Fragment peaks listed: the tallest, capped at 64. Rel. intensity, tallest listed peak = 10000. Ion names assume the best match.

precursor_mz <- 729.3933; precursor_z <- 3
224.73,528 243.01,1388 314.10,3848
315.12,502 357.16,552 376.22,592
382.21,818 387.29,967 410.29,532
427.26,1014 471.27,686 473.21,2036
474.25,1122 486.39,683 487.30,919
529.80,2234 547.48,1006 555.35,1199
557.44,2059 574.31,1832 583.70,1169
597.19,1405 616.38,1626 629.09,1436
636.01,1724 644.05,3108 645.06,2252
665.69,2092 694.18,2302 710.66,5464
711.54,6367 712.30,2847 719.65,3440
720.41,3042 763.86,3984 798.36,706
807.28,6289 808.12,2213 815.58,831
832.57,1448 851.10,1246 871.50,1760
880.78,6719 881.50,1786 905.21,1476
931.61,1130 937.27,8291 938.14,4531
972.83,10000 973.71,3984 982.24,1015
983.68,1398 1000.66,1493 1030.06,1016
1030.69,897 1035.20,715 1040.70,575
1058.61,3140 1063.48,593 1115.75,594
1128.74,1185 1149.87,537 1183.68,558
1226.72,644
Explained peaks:
ion	m/z
y3 +LVR	387.29
y4 +V	486.39
y5 +A	557.44
y7 +QF	832.57
y9 +PE	1058.61
y9^2	529.80
y13^2	763.86
y14^2 +S	807.28
y15^2 +M(+15.99)	880.78
y16^2 +L	937.27
y17^2 +A	972.83
b2 +(+57.02)-AN	243.01
b3 +A	314.10
b4 +L	427.26
b5 +M(+15.99)	574.31
b9	1000.66
b10 +K	1128.74
b15^2	851.10
y9-H2O	1040.70
y15-H2O^2	871.50
b4-NH3	410.29
b14^2 or y7-NH3	815.58
Shortlist:
* (+57.02)-ANALM(+15.99)SPELKPEQFAVLVR: likely
Observed mass: 2185.158 Da

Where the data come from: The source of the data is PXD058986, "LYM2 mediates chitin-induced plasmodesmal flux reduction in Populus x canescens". The sample was sourced from Populus tremula x Populus alba. Cleaved with trypsin. Recorded on LTQ Orbitrap Velos. Fragments were measured at unit resolution, so match them within 0.5 m/z.